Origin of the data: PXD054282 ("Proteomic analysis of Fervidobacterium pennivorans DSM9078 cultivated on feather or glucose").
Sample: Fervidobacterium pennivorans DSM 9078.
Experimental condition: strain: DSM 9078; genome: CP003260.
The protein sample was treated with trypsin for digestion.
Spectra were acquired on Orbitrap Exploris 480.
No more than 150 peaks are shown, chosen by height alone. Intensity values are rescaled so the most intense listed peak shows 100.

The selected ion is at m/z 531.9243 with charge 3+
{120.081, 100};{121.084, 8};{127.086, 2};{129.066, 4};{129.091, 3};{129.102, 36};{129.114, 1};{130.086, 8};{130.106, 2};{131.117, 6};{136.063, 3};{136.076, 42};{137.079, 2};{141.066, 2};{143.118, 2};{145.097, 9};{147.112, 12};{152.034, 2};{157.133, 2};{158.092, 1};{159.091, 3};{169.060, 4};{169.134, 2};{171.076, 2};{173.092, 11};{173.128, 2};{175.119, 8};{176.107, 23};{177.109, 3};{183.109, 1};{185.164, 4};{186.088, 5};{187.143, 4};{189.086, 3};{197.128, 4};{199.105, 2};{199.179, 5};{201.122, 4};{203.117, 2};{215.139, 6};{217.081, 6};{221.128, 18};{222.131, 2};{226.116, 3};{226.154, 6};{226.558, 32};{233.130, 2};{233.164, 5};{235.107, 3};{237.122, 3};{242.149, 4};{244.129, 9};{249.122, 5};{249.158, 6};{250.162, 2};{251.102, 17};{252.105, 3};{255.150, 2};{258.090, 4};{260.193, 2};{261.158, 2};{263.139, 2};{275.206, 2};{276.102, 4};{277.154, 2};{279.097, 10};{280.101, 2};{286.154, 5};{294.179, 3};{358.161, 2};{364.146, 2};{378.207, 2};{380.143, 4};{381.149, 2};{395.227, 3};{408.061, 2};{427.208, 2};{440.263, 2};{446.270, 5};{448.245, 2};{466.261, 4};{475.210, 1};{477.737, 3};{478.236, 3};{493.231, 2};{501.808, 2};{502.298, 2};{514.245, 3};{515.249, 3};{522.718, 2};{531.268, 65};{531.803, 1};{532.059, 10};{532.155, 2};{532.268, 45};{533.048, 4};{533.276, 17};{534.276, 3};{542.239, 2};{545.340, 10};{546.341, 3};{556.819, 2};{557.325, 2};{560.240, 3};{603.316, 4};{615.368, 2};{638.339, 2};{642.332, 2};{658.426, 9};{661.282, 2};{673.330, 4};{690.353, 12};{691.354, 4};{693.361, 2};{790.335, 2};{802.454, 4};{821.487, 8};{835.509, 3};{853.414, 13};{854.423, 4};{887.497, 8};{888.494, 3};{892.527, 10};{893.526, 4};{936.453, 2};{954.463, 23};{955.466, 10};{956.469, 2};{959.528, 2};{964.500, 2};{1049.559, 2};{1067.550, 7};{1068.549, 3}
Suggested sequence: FTDYLTYSHATFK (confidence 99%)
Modified residues: none
Elemental formula: C76H104N16O22
Calculated monoisotopic mass: 1592.7511 Da
Precursor error: -0.0 ppm
Backbone bonds with an ion: 11 of 12
Species: Fervidobacterium pennivorans
Precursor neutral mass: 1592.751 Da
Order taken from the database: F1-T2
Peak annotations: 147.112: y1; 294.179: y2; 395.227: y3; 466.261: y4; 603.316: y5; 690.353: y6; 853.414: y7; 427.208: y7²⁺; 954.463: y8; 477.737: y8²⁺; 1067.550: y9; 673.330: y11²⁺; 249.122: b2; 364.146: b3; 129.102: y1-H2O; 130.086: y1-NH3; 277.154: y2-NH3; 378.207: y3-NH3; 448.245: y4-H2O; 936.453: y8-H2O; 221.128: a2; 145.097: AT-CO internal; 173.092: AT internal; 187.143: LT-CO internal; 189.086: TD-CO internal; 197.128: LT-H2O internal; 215.139: LT internal; 217.081: TD internal; 251.102: YS internal; 279.097: DY internal; 380.143: TDY internal; 120.081: imm(F); 136.076: imm(Y); 121.084: imm(F) M+1; 130.106: y1-H2O M+1; 137.079: imm(Y) M+1; 222.131: a2 M+1; 252.105: YS internal M+1; 280.101: DY internal M+1; 381.149: TDY internal M+1; 478.236: y8²⁺ M+1; 691.354: y6 M+1; 854.423: y7 M+1; 955.466: y8 M+1; 956.469: y8 M+2; 1068.549: y9 M+1